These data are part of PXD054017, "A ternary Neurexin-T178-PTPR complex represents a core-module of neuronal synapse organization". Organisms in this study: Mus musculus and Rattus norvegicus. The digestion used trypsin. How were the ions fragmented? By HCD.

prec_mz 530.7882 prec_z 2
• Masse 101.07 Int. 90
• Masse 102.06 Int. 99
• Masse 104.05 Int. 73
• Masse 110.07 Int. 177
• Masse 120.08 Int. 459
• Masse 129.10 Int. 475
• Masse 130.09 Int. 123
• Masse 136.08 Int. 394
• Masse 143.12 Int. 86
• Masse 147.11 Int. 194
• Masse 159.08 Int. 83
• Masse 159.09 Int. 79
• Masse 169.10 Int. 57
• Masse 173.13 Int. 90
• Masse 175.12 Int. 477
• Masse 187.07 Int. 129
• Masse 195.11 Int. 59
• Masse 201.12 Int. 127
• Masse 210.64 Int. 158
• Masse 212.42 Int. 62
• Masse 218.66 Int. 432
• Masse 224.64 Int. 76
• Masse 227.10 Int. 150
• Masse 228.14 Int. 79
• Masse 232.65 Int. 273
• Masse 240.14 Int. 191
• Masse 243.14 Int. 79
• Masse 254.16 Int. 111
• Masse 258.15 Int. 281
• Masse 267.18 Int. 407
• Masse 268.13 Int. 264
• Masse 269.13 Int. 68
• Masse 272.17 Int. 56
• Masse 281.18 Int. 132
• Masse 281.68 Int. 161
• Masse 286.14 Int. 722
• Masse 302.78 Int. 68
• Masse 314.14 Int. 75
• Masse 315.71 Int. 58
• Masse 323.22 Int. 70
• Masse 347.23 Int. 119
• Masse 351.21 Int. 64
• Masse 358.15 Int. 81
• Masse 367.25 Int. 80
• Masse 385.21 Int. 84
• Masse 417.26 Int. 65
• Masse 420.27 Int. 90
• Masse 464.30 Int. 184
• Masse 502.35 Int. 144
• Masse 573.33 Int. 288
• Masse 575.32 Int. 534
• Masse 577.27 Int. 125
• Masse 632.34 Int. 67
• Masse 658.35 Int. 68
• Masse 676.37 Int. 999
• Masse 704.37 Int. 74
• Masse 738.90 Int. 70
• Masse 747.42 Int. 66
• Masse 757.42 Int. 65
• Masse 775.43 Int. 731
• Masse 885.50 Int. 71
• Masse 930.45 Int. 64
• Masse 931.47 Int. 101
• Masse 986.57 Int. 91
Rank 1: [Formyl]-GTVVTGTLER
Estimated confidence: moderate, 75%
Competing matches: GT[Formyl]VVTGTLER [very weak, 10%]; other [very weak, 15%]
The site of the modification is ambiguous.
Fragment assignments, assuming the first:
mz,ion
102.06,Imm-E
159.08,a2+
175.12,y1+
187.07,b2+
258.15,a3+
268.13,b3-H2O+
286.14,b3+
385.21,b4+
575.32,y5+
658.35,y6-H2O+
676.37,y6+
757.42,b8+
775.43,y7+